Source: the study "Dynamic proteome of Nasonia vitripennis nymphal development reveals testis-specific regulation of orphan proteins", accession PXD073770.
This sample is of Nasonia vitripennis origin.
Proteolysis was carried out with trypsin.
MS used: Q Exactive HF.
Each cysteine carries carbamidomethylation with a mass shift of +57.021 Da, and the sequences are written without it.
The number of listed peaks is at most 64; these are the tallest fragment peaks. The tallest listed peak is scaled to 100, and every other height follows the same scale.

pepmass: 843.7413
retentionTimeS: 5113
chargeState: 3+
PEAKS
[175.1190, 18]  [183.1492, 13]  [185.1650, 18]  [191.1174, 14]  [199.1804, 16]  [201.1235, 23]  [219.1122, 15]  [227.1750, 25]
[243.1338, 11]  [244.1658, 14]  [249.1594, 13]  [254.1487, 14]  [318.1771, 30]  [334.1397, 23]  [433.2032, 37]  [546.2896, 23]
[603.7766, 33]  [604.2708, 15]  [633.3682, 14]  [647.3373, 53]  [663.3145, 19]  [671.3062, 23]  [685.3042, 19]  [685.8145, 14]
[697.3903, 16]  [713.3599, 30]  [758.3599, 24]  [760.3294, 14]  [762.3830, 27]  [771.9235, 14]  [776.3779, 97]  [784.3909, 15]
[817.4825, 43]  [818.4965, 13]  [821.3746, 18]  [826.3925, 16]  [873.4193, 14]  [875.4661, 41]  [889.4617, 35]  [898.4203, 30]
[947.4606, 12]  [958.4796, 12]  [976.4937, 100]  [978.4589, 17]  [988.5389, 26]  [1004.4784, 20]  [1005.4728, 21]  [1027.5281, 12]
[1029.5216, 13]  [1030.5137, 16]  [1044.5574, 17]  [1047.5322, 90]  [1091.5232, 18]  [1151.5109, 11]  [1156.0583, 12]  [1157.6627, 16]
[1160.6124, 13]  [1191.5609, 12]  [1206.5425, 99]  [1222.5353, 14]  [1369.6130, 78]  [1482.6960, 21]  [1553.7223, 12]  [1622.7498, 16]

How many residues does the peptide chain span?
A total of 22 residues.

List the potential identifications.
FADLMERDIDYLASIETLDNGK
Confidence: 99%
Alternative assignments: none

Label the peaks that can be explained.
191.1174 is a2 | 201.1235 is internal SI | 219.1122 is b2 | 243.1338 is internal IE | 318.1771 is y3 | 334.1397 is b3 | 433.2032 is y4 | 546.2896 is y5 | 603.7766 is b10++ | 647.3373 is y6 | 685.3042 is b11++ | 758.3599 is y7-H2O | 776.3779 is y7 | 889.4617 is y8 | 958.4796 is y9-H2O | 976.4937 is y9 | 1029.5216 is y10-H2O | 1030.5137 is y10-NH3 | 1047.5322 is y10 | 1091.5232 is b9 | 1156.0583 is y20++ | 1160.6124 is y11 | 1206.5425 is b10 | 1369.6130 is b11 | 1482.6960 is b12 | 1553.7223 is b13 | 1622.7498 is b14-H2O

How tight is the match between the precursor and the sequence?
Against the calculated m/z of 843.7441, the error is -3.3 ppm.